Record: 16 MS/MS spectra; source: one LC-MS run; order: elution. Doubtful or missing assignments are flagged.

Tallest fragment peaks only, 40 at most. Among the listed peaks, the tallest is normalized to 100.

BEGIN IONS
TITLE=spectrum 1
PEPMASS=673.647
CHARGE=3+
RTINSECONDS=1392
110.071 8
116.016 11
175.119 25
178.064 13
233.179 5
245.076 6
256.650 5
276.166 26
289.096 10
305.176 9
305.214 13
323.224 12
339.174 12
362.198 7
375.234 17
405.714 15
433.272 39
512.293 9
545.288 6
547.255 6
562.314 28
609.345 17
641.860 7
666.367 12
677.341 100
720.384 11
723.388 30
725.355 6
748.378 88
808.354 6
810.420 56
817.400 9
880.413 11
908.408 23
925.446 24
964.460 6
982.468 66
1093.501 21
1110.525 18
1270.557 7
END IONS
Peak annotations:
- 175.12: y1+
- 276.17: y2+
- 375.23: y3+
- 512.29: y4+
- 256.65: y4++
- 609.35: y5+
- 305.18: y5++
- 666.37: y6+
- 723.39: y7+
- 362.20: y7++
- 810.42: y8+
- 405.71: y8++
- 925.45: y9+
- 982.47: y10+
- 1110.53: y11+
- 1270.56: y12+
- 433.27: b1+
- 562.31: b2+
- 677.34: b3+
- 748.38: b4+
- 908.41: b5+
- 964.46: y10-H2O+
- 547.26: y11-NH3++
- 545.29: b2-NH3+
- 720.38: a4+
- 880.41: a5+
- 245.08: internal ED
- 289.10: internal C[Carbamidomethyl]Q
- 110.07: H immonium
- 305.21: cleaved tag
Top hit: [TMTpro]-QEDAC[Carbamidomethyl]QGDSGGPHVTR via the M+1 peak, 99%
Calculated mass: 2016.9244 Da | Share of listed intensity explained: 87% | Bond coverage: 15 of 15 | Residues whose order the peaks leave open: none

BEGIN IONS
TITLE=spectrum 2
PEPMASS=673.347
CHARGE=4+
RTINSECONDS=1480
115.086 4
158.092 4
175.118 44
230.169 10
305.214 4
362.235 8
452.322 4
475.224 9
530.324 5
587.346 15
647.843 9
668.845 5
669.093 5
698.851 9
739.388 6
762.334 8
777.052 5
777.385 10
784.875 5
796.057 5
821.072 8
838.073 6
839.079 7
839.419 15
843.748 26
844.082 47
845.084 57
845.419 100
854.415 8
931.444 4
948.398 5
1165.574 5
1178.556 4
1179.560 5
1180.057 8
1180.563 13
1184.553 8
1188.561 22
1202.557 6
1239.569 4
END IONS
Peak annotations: none made
Top hit: unassigned

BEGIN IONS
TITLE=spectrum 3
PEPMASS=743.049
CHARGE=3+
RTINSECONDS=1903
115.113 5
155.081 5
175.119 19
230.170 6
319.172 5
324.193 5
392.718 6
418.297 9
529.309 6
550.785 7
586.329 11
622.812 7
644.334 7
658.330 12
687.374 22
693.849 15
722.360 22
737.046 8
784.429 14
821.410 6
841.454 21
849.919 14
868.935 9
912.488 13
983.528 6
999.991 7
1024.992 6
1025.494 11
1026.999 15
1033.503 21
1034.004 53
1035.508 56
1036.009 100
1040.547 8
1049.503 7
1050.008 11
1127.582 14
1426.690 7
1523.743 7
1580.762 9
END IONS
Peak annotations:
- 175.12: y1+
- 319.17: y3+
- 529.31: y5+
- 586.33: y6+
- 687.37: y7+
- 784.43: y8+
- 392.72: y8++
- 841.45: y9+
- 912.49: y10+
- 983.53: y11+
- 1040.55: y12+
- 1127.58: y13+
- 1426.69: y16+
- 1523.74: y17+
- 1580.76: y18+
- 868.94: y19++
- 324.19: b3++
- 550.79: b8++
- 622.81: b10++
- 658.33: b11++
- 693.85: b12++
- 722.36: b13++
- 821.41: b15++
- 849.92: b16++
- 737.05: parent-H2O+++
- 155.08: internal GP
Top hit: [TMTpro]-GERGPP[Oxidation]GESGAAGPTGPIGSR, 70%

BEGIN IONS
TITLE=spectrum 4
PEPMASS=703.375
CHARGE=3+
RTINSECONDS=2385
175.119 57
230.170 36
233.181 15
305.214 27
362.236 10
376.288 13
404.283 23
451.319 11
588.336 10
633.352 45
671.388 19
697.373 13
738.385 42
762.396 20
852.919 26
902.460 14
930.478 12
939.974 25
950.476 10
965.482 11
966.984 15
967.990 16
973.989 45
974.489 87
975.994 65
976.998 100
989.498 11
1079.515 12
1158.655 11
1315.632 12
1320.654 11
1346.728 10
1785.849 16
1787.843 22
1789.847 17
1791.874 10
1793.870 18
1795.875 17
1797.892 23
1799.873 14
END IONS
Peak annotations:
- 175.12: y1+
- 1158.66: y7+
- 1346.73: y9+
- 738.39: y10++
- 852.92: y12++
- 404.28: b1+
- 633.35: b3+
- 762.40: b4+
- 950.48: b6+
- 376.29: a1+
- 697.37: parent-H2O+++
- 305.21: cleaved tag
Top hit: [TMTpro]-VNDESTE[Methyl]GK[TMTpro]TSYR, 25%

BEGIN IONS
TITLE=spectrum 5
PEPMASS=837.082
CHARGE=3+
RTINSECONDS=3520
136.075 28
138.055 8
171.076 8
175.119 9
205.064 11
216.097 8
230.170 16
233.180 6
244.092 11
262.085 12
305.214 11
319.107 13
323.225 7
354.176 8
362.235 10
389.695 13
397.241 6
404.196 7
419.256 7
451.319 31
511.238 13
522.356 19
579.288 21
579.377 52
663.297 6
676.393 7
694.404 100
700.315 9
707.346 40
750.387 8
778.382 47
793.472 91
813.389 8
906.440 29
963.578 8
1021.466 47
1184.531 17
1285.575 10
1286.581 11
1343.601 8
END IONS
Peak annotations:
- 451.32: y1+
- 522.36: y2+
- 579.38: y3+
- 694.40: y4+
- 793.47: y5+
- 397.24: y5++
- 963.58: y7+
- 362.24: b1+
- 419.26: b2+
- 579.29: b3+
- 707.35: b4+
- 778.38: b5+
- 906.44: b6+
- 1021.47: b7+
- 1184.53: b8+
- 1285.58: b9+
- 676.39: y4-H2O+
- 750.39: a5+
- 205.06: internal GM[Oxidation]
- 216.10: internal TGG
- 244.09: internal QD
- 262.09: internal GGM[Oxidation]
- 319.11: internal GGM[Oxidation]G
- 136.08: Y immonium
- 305.21: cleaved tag
- 1286.58: b9+ iso1
Top hit: [TMTpro]-GGC[Carbamidomethyl]QAQDYTGGM[Oxidation]GIVN[Deamidated]GAK[TMTpro], 99%
Calculated mass: 2508.2234 Da | Share of listed intensity explained: 84% | Bond coverage: 15 of 18 | Residues whose order the peaks leave open: G10-M12, G13-I14

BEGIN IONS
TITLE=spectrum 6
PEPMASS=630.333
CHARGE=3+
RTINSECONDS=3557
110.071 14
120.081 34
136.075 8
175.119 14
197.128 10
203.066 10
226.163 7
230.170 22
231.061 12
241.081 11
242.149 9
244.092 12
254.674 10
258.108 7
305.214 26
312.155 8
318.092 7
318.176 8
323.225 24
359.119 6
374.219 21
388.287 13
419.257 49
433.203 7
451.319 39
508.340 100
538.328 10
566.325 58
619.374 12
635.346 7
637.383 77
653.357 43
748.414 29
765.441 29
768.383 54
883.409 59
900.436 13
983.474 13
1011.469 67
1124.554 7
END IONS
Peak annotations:
- 451.32: y1+
- 226.16: y1++
- 508.34: y2+
- 254.67: y2++
- 637.38: y3+
- 765.44: y4+
- 419.26: b1+
- 566.33: b2+
- 653.36: b3+
- 768.38: b4+
- 883.41: b5+
- 1011.47: b6+
- 1124.55: b7+
- 619.37: y3-H2O+
- 748.41: y4-NH3+
- 374.22: y4-H2O++
- 635.35: b3-H2O+
- 538.33: a2+
- 983.47: a6+
- 203.07: internal SD
- 231.06: internal DN[Deamidated]
- 242.15: internal QL
- 244.09: internal N[Deamidated]Q
- 258.11: internal QE
- 318.09: internal SDN[Deamidated]
- 359.12: internal DN[Deamidated]Q
- 120.08: F immonium
- 305.21: cleaved tag
Top hit: [TMTpro]-NFSDN[Deamidated]QLQEGK[TMTpro], 98%
Calculated mass: 1887.9824 Da | Share of listed intensity explained: 84% | Bond coverage: 10 of 10 | Residues whose order the peaks leave open: none

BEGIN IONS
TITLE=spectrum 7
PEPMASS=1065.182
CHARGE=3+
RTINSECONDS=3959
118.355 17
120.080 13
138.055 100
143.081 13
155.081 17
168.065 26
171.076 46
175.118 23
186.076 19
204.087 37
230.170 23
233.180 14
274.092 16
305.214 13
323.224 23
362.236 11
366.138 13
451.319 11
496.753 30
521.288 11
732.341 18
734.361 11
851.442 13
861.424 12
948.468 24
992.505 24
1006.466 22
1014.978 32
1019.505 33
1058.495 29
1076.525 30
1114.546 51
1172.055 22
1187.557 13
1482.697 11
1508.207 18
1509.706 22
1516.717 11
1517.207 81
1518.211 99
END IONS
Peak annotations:
- 175.12: y1+
- 992.51: y8+
- 496.75: y8++
- 732.34: y12++
- 1014.98: y17++
- 1058.50: y18++
- 1172.06: y20++
- 521.29: b2+
- 851.44: b6+
- 1187.56: y10-NH3+
- 1006.47: y17-NH3++
- 734.36: b5-H2O+
- 305.21: cleaved tag
Top hit: [TMTpro]-SEGSSVNLSPPLEQ[Deamidated]C[Carbamidomethyl]VPDRGQQYQGR, 80% / [TMTpro]-SEGSSVN[Deamidated]LSPPLEQC[Carbamidomethyl]VPDRGQQYQGR, 5%
The doubt is over which residue is modified.

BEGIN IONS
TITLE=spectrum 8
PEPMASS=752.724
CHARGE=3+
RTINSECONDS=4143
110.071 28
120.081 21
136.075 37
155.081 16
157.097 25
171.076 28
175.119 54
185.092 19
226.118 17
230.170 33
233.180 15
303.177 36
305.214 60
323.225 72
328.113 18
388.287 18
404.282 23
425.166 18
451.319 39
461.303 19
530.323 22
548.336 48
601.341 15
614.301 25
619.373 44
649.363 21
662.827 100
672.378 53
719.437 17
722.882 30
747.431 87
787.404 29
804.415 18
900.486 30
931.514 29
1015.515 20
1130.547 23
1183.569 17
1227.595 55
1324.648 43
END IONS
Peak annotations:
- 175.12: y1+
- 303.18: y2+
- 601.34: y6+
- 672.38: y7+
- 787.40: y8+
- 900.49: y9+
- 1015.52: y10+
- 1130.55: y11+
- 1227.60: y12+
- 614.30: y12++
- 1324.65: y13+
- 662.83: y13++
- 404.28: b1+
- 461.30: b2+
- 548.34: b3+
- 619.37: b4+
- 747.43: b5+
- 931.51: b7+
- 530.32: b3-H2O+
- 719.44: a5+
- 157.10: internal PS-CO
- 185.09: internal PS
- 226.12: internal QP
- 328.11: internal PDD
- 425.17: internal PPDD
- 305.21: cleaved tag
Top hit: [TMTpro]-VGSAQPSPPDDLDAGGLAQR via the M+1 peak, 99%
Calculated mass: 2254.1514 Da | Share of listed intensity explained: 70% | Bond coverage: 15 of 19 | Residues whose order the peaks leave open: P6-S7, G15-A18

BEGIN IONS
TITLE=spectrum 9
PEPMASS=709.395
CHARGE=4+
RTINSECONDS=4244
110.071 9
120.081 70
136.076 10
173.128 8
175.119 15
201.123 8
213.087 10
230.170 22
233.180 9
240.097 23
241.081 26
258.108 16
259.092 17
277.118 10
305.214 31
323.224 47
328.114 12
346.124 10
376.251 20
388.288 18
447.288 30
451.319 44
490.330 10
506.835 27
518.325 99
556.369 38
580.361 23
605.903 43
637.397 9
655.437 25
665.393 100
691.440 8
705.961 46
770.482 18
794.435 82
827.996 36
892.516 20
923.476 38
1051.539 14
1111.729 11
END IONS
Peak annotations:
- 451.32: y1+
- 580.36: y2+
- 506.84: y3++
- 1111.73: y4+
- 556.37: y4++
- 605.90: y5++
- 655.44: y6++
- 705.96: y7++
- 770.48: y8++
- 828.00: y9++
- 892.52: y10++
- 376.25: b1+
- 447.29: b2+
- 518.33: b3+
- 665.39: b4+
- 794.44: b5+
- 923.48: b6+
- 1051.54: b7+
- 490.33: a3+
- 637.40: a4+
- 173.13: internal TV-CO
- 201.12: internal TV
- 240.10: internal EQ-H2O
- 241.08: internal EE-H2O
- 258.11: internal EQ
- 259.09: internal EE
- 277.12: internal FE
- 328.11: internal N[Deamidated]ET-H2O
- 346.12: internal N[Deamidated]ET
- 120.08: F immonium
- 305.21: cleaved tag
Top hit: [TMTpro]-AAAFEEQEN[Deamidated]ETVVVK[TMTpro]EK[TMTpro], 90%
Calculated mass: 2833.5531 Da | Share of listed intensity explained: 87% | Bond coverage: 16 of 16 | Residues whose order the peaks leave open: none

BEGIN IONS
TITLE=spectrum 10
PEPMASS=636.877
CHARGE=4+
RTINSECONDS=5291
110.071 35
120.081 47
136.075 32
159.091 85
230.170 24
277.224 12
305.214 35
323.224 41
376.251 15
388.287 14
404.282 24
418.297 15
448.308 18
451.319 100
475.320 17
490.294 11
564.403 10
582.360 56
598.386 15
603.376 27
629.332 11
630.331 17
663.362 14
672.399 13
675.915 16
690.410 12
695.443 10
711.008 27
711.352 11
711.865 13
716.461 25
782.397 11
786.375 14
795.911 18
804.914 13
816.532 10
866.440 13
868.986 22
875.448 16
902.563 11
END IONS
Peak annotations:
- 451.32: y1+
- 582.36: y2+
- 695.44: y3+
- 376.25: b1+
- 475.32: b2+
- 603.38: b3+
- 690.41: b4+
- 675.92: b7++
- 868.99: b11++
- 672.40: b4-H2O+
- 663.36: internal DK[TMTpro]N[Deamidated]
- 305.21: cleaved tag
Top hit: [TMTpro]-AVQSLDK[TMTpro]N[Deamidated]GVDLLMK[TMTpro], 90%
Calculated mass: 2543.4814 Da | Share of listed intensity explained: 36% | Bond coverage: 9 of 14 | Residues whose order the peaks leave open: L5-K7, N8-D11

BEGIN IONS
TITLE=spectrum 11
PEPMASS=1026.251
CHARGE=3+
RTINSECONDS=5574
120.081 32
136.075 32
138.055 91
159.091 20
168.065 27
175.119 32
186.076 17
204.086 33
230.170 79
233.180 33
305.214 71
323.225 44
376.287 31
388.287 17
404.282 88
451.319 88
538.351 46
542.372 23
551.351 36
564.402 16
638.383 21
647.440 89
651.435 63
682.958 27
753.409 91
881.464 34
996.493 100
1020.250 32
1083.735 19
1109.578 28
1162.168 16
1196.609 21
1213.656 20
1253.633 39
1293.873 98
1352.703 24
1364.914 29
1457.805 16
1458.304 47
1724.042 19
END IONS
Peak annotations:
- 451.32: y1+
- 538.35: y2+
- 651.44: y3+
- 1083.74: y4+
- 542.37: y4++
- 1293.87: y6+
- 647.44: y6++
- 1364.91: y7+
- 682.96: y7++
- 1724.04: y10+
- 1162.17: y17++
- 404.28: b1+
- 551.35: b2+
- 638.38: b3+
- 753.41: b4+
- 881.46: b6+
- 996.49: b7+
- 1109.58: b8+
- 1196.61: b9+
- 1253.63: b10+
- 1352.70: b11+
- 376.29: a1+
- 1020.25: parent-NH3+++
- 120.08: F immonium
- 305.21: cleaved tag
Top hit: [TMTpro]-VFSN[Deamidated]GADLSGVTEEAPLK[TMTpro]LSK[TMTpro] via the M+1 peak, 90%
Calculated mass: 3074.7321 Da | Share of listed intensity explained: 69% | Bond coverage: 16 of 20 | Residues whose order the peaks leave open: G5-A6, T12-E14, P16-L17

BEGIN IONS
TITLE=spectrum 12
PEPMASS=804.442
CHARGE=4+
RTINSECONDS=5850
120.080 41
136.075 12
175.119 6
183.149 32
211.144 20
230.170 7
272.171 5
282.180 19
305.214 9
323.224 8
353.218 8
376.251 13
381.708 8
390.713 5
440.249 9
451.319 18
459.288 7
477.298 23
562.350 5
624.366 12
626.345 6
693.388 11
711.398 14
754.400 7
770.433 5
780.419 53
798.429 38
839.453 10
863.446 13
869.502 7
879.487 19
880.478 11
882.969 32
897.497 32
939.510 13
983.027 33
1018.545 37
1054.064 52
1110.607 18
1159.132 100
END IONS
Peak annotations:
- 175.12: y1+
- 272.17: y2+
- 880.48: y8+
- 754.40: y14++
- 839.45: y16++
- 882.97: y17++
- 939.51: y18++
- 983.03: y19++
- 1018.55: y20++
- 1054.06: y21++
- 1110.61: y22++
- 1159.13: y23++
- 376.25: b1+
- 477.30: b2+
- 624.37: b3+
- 711.40: b4+
- 798.43: b5+
- 897.50: b6+
- 863.45: y8-NH3+
- 459.29: b2-H2O+
- 693.39: b4-H2O+
- 780.42: b5-H2O+
- 879.49: b6-H2O+
- 770.43: a5+
- 869.50: a6+
- 183.15: internal PL-CO
- 211.14: internal PL
- 282.18: internal PLA
- 353.22: internal PLAA
- 440.25: internal PLAAS
- 120.08: F immonium
- 305.21: cleaved tag
Top hit: [TMTpro]-ATFSSVPLAASISAVSLEVAQPGPSNRPR via the M+1 peak, 99%
Calculated mass: 3212.7478 Da | Share of listed intensity explained: 91% | Bond coverage: 17 of 28 | Residues whose order the peaks leave open: A14-V15, S16-Q21, P22-R27

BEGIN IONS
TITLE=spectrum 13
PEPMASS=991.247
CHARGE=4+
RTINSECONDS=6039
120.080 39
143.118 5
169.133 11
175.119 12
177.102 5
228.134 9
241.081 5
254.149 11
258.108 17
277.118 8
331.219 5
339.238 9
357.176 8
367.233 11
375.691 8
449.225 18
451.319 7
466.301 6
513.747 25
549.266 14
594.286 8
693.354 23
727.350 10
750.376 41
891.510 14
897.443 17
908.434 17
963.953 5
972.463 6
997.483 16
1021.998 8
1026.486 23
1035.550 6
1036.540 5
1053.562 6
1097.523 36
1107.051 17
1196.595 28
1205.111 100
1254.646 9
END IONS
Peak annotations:
- 175.12: y1+
- 331.22: y2+
- 997.48: y7+
- 908.43: y15++
- 972.46: y16++
- 1022.00: y17++
- 1107.05: y19++
- 1205.11: y21++
- 1254.65: y22++
- 594.29: b2+
- 693.35: b3+
- 750.38: b4+
- 897.44: b5+
- 1026.49: b6+
- 1097.52: b7+
- 1196.60: b8+
- 963.95: y16-NH3++
- 228.13: internal VQ
- 254.15: internal PVG
- 258.11: internal QE
- 277.12: internal FE
- 357.18: internal VQE
- 367.23: internal PVGL
- 466.30: internal PVGLV
- 120.08: F immonium
Top hit: [TMTpro]-EC[Carbamidomethyl]VGFEAVQEVPVGLVQPASATLYDYYNPERR via the M+1 peak, 99%
Calculated mass: 3959.9688 Da | Share of listed intensity explained: 76% | Bond coverage: 16 of 31 | Residues whose order the peaks leave open: E1-C2, Q9-E10, P12-V13, G14-L15, P18-D25, Y26-E30

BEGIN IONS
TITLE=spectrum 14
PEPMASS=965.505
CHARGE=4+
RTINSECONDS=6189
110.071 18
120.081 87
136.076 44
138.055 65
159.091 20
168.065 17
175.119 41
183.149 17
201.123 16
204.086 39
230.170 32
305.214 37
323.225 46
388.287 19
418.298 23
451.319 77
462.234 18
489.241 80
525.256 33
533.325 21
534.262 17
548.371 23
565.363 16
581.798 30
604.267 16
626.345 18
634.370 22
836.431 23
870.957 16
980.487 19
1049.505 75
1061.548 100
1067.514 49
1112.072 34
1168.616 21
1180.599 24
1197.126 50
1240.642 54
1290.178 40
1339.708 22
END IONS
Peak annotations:
- 175.12: y1+
- 489.24: y4+
- 604.27: y5+
- 1061.55: y18++
- 1112.07: y19++
- 1168.62: y20++
- 1197.13: y21++
- 1240.64: y22++
- 1290.18: y23++
- 1339.71: y24++
- 533.33: b2+
- 634.37: b3+
- 836.43: b5+
- 980.49: b7+
- 1067.51: b8+
- 1180.60: b9+
- 1049.51: b8-H2O+
- 201.12: internal VT
- 136.08: Y immonium
- 305.21: cleaved tag
Top hit: [TMTpro]-EVTSDSGSIVVSGLTPGVEYVYTIQVLRDGQER via the M+1 peak, 90%
Calculated mass: 3857.0019 Da | Share of listed intensity explained: 56% | Bond coverage: 15 of 32 | Residues whose order the peaks leave open: E1-V2, S4-D5, S6-G7, P16-R28, G30-E32

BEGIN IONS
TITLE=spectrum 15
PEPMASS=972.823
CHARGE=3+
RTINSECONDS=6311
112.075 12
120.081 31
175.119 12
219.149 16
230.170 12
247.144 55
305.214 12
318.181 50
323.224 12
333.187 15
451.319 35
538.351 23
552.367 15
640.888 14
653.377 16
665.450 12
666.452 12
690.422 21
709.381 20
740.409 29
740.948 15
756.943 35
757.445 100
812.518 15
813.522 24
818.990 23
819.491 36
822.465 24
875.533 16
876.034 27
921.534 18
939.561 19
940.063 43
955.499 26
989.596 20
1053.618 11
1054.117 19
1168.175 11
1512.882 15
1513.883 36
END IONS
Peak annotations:
- 175.12: y1+
- 333.19: y3+
- 709.38: b3+
- 822.47: b4+
- 921.53: b5+
- 120.08: F immonium
- 305.21: cleaved tag
Top hit: [TMTpro]-QFEIVSN[Deamidated]GPADTLDLTYWIDGTR, 55%

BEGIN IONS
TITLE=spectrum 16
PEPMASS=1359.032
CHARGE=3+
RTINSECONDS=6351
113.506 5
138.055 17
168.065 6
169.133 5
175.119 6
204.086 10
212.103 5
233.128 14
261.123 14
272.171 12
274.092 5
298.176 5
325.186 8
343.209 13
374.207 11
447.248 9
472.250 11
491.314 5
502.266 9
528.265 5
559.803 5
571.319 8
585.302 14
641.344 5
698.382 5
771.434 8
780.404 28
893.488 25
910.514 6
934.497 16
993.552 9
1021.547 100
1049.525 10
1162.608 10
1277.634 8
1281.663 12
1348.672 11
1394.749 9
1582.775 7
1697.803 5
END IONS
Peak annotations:
- 175.12: y1+
- 272.17: y2+
- 343.21: y3+
- 472.25: y4+
- 571.32: y5+
- 771.43: y7+
- 934.50: y8+
- 1049.53: y9+
- 1162.61: y10+
- 1277.63: y11+
- 1348.67: y12+
- 1582.78: y14+
- 1697.80: y15+
- 491.31: b2+
- 780.40: b5+
- 893.49: b6+
- 1021.55: b7+
- 1281.66: b9+
- 1394.75: b10+
- 993.55: a7+
- 233.13: internal PY-CO
- 261.12: internal PY
- 298.18: internal PVT
- 374.21: internal PYL
- 502.27: internal LQPY
- 528.27: internal PVTTE
Top hit: [TMTpro]-SVSSDLQPYLQTLPVTTEIDSFADIDYSLVEAPR via the M+1 peak, 99%
Calculated mass: 4073.0693 Da | Share of listed intensity explained: 78% | Bond coverage: 19 of 33 | Residues whose order the peaks leave open: S1-V2, S3-D5, P8-Y9, Q11-I19, S21-F22, S28-L29

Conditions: Sample from Homo sapiens. The peptides come from proteins digested with trypsin. Spectra from Orbitrap Exploris 480, fragmentation method HCD.